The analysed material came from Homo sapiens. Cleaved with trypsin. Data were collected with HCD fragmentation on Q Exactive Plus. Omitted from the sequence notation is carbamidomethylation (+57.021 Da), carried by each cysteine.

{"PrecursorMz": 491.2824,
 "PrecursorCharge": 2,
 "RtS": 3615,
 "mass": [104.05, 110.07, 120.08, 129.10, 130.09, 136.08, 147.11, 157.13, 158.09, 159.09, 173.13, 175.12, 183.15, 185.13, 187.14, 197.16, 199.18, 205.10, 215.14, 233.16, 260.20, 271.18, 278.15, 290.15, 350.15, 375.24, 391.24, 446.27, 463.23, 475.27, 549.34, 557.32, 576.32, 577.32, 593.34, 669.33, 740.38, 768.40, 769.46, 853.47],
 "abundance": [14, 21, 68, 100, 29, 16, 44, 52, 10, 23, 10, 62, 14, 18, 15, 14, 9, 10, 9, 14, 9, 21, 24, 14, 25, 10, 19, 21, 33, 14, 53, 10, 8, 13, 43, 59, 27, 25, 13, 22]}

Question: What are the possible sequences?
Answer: KLYWLMK
Chance of being right: 99%
Also possible: none found

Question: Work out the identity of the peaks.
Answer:
104.05 → imm. M
129.10 → y1-H2O
130.09 → y1-NH3
136.08 → imm. Y
147.11 → y1
159.09 → imm. W
278.15 → y2
391.24 → y3
463.23 → internal LYW
576.32 → internal LYWL
577.32 → y4
740.38 → y5
853.47 → y6

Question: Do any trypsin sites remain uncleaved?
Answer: 1, located after K1.